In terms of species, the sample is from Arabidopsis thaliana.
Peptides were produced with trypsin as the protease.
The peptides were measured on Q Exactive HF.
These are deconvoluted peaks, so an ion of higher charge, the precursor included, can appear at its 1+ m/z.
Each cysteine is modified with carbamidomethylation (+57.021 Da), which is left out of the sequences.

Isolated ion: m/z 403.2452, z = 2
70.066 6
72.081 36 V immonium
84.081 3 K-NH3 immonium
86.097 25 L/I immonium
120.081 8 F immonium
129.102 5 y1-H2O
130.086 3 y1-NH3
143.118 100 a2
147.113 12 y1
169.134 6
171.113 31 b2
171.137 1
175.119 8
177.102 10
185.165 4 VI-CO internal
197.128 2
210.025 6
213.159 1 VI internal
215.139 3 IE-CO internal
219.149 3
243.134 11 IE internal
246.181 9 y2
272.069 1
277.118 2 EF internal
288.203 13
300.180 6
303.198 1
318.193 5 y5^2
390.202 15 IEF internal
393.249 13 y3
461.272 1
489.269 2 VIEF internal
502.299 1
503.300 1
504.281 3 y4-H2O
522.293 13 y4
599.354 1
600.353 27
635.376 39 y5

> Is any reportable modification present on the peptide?
Nope.

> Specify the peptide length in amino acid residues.
Residue count: 7.

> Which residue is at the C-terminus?
Lysine, written K.

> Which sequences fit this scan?
AVIEFVK (99%)